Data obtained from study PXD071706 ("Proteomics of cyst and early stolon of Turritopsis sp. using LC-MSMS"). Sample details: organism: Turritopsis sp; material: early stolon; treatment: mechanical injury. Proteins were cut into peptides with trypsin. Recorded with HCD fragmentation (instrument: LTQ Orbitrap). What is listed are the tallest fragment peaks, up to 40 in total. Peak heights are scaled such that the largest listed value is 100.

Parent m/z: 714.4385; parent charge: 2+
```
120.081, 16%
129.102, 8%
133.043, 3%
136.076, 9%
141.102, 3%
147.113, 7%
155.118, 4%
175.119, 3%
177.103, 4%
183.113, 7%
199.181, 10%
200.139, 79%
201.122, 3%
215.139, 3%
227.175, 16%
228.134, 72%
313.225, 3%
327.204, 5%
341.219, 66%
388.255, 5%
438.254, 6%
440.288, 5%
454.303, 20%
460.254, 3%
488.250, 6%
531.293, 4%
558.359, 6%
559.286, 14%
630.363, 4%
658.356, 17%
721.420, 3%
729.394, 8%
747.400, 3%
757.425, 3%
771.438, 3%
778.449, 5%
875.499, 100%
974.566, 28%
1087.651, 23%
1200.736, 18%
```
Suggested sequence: NIIIVPGYGLAVAK - 0.99
Chemical formula: C68H114N16O17
Calculated mass: 1426.8548 Da
Precursor error: +5.4 ppm
Backbone bonds with an ion: 9 of 13
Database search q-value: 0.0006
Peak assignments:
147.113  y1
388.255  y4
558.359  y6
721.420  y7
778.449  y8
875.499  y9
438.254  y9++
974.566  y10
1087.651  y11
1200.736  y12
228.134  b2
341.219  b3
454.303  b4
129.102  y1-H2O
201.122  y2-NH3
200.139  a2
313.225  a3
199.181  int. II-CO
227.175  int. II
488.250  int. PGYGL
559.286  int. PGYGLA
136.076  imm. Y